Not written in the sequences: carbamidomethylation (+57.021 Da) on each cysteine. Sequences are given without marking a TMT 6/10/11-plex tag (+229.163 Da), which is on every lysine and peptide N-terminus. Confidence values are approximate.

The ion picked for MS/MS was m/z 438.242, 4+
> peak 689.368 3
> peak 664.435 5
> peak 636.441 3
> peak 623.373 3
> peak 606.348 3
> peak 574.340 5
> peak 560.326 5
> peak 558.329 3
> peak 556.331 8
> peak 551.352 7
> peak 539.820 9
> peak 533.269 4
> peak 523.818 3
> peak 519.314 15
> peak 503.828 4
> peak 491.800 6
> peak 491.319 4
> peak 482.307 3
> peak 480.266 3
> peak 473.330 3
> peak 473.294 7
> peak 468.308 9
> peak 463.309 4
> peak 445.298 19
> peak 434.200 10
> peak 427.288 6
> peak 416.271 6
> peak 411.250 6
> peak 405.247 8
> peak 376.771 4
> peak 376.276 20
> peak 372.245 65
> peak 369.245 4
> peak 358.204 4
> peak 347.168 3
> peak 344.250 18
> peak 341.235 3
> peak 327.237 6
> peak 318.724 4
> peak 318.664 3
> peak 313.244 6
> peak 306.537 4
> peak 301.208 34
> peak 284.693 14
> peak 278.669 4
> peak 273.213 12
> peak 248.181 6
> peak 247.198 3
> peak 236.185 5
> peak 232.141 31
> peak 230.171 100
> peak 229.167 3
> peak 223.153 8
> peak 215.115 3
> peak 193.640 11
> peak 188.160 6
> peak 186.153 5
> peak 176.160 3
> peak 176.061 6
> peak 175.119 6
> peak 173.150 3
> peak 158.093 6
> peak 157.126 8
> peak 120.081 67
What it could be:
* AAFSKDES[Phospho]K (0.99)
Calculated monoisotopic mass: 1748.9319 Da
Share of listed intensity explained: 61%
Cleavages seen: 7 of 8
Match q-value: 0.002
From protein: Neural cell adhesion molecule 1 (Ncam1, P13595)
Position in protein: 767-775
Protein's organism: Mus musculus
Stretches of unproven order: E7-S8
Peaks accounted for:
120.081  F immonium
223.153  y2-98^2+
230.171  whole tag
273.213  a1
301.208  b1
344.250  a2
372.245  b2
376.276  y1
445.298  y2-98
473.294  int KD
482.307  b5^2+
491.319  a3
519.314  b3
523.818  y5-98^2+
539.820  b6^2+
560.326  int SKD
574.340  y3-98
606.348  b4
689.368  y4-98

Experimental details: Sample species: Mus musculus. The sample: material: cultured cortical neurons; time: 14-15 days in vitro; medium: Basal Medium Eagle with B-27, FBS, glucose, L-glutamine; extract: phosphopeptide enrichment; mixed conditions: control vector (channels 126-128C) and Slk knockdown shRNA (channels 129N-131). Proteins were proteolysed with trypsin. The peptide ions were fragmented by HCD; the mass spectrometer was Q Exactive.